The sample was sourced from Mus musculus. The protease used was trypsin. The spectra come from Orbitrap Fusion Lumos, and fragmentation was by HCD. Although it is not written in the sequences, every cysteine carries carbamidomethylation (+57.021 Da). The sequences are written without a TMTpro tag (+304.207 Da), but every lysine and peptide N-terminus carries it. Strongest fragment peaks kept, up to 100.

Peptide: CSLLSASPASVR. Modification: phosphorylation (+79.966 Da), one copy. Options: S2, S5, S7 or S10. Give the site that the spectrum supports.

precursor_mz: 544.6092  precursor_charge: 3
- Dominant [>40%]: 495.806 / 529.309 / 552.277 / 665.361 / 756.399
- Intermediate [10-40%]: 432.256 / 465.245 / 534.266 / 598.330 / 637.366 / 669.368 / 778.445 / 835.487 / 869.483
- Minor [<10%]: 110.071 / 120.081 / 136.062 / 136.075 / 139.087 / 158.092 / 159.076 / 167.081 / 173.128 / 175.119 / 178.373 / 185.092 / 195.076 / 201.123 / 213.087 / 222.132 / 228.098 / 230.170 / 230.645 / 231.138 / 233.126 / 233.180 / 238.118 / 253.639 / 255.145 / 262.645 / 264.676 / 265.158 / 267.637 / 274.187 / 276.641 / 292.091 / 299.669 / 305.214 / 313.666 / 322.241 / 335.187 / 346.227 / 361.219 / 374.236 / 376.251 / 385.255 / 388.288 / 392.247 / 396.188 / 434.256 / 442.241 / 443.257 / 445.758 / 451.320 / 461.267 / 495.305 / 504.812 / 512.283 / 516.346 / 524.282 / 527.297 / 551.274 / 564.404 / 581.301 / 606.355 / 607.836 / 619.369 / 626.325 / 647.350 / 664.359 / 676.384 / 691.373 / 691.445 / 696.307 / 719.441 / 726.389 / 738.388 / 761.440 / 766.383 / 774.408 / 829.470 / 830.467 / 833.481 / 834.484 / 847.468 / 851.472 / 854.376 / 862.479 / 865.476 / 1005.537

Compatible with y6 at 696.307 and b5 at 865.476: S7. Not compatible: S5. What is seen for y3 at 361.219, y4 at 432.256 and y5 at 529.309 fits S7 and does not fit S10. The site that agrees with b2 at 552.277, b3 at 665.361 and b4 at 778.445 is S7 and not S2. Site = S7; peptide = CSLLSAS[+79.9663]PASVR.

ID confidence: 0.99
Assigned peaks: y1 175.12, y2 274.19, y3 361.22, y4 432.26, y5 529.31, y5++ 265.16, y6 696.31, y8 854.38, b1 465.25, b2 552.28, b3 665.36, b4 778.45, b5 865.48, y1-NH3 158.09, y5-NH3 512.28, y6-H3PO4 598.33, y6-H3PO4++ 299.67, y7-H3PO4 669.37, y7-H3PO4++ 335.19, y8-H3PO4 756.40, y9-H3PO4 869.48, b2-H2O 534.27, b3-H2O 647.35, b5-H2O 847.47, b7-H3PO4 1005.54, a2 524.28, a3 637.37, internal SA 159.08, internal SL-CO 173.13, internal SL 201.12, tag ion 305.21